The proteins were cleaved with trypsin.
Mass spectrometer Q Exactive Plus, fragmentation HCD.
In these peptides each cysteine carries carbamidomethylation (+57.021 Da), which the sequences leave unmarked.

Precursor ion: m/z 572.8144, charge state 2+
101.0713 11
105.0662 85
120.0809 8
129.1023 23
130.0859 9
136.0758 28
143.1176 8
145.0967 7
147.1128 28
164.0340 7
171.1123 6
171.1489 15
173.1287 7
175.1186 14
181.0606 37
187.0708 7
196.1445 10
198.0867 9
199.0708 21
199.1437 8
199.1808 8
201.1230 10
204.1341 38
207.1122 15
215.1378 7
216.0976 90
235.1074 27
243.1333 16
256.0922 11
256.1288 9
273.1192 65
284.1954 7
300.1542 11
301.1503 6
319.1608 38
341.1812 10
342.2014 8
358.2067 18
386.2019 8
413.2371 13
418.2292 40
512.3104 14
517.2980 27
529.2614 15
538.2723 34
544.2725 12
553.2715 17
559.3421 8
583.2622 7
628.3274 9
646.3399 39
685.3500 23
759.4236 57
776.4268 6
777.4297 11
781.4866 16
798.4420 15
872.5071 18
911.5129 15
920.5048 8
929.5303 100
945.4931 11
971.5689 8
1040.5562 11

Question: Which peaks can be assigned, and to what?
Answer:
ion	m/z
imm(Q)	101.0713
y1-H2O	129.1023
y1-NH3	130.0859
internal-GL-CO	143.1176
y1	147.1128
internal-GL	171.1123
internal-VV-CO	171.1489
b2-H2O	198.0867
b2-NH3	199.0708
internal-VV	199.1437
y2	204.1341
internal-LE-CO	215.1378
b2	216.0976
internal-LE	243.1333
b3-NH3	256.0922
b3	273.1192
internal-GLL	284.1954
y3-H2O	301.1503
y3	319.1608
internal-LEV	342.2014
a4	358.2067
b4	386.2019
internal-GLLE	413.2371
y4	418.2292
y5	517.2980
b6	628.3274
y6	646.3399
y7	759.4236
y8	872.5071
y9-H2O	911.5129
y9	929.5303
y10-NH3	1040.5562

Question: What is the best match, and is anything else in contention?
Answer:
- SQGLLEVVDGK [almost certain, 99%]

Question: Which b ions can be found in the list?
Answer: b2, b3, b4 and b6.

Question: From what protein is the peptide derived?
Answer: GmrSD restriction endonucleases N-terminal domain-containing protein (AXG93_593s1170, A0A176WQT5), residues 176 to 186.

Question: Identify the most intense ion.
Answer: Ion: y9. m/z: 929.5303. Corresponds to the last 9 residues (GLLEVVDGK), charge 1+.

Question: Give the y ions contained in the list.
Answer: y1, y2, y3, y4, y5, y6, y7, y8 and y9.